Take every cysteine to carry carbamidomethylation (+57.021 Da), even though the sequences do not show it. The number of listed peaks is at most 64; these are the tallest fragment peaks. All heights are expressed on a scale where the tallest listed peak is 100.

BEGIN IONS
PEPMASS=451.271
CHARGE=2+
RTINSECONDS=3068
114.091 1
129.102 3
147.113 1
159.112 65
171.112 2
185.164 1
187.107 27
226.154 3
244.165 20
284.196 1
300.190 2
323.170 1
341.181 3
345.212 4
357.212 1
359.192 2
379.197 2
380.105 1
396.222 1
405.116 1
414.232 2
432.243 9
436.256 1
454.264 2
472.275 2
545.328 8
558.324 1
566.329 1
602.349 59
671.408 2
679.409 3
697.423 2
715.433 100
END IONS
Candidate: SVLGISTPK (confident, 99%)
Modified residues: none
Formula: C40H72N10O13
Theoretical neutral mass: 900.5280 Da
Explained intensity: 93%
Backbone bonds with an ion: 7 of 8
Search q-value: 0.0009
From protein: Protein FAM177A1 (FAM177A1, Q8N128)
Protein's organism: Homo sapiens
Peak identities: 715.433 (y7), 159.112 (a2), 602.349 (y6), 187.107 (b2), 244.165 (y2), 432.243 (y4), 545.328 (y5), 345.212 (y3), 129.102 (y1-H2O), 226.154 (y2-H2O), 171.112 (internal LG), 300.190 (b3), 697.423 (y7-H2O), 359.192 (internal GIST), 414.232 (y4-H2O), 284.196 (internal LGI), 357.212 (b4), 147.113 (y1)

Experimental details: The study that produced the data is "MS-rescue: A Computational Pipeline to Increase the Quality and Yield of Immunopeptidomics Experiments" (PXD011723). The material is from Homo sapiens. There was no protease digestion in this experiment. Spectra were acquired on Orbitrap Fusion Lumos.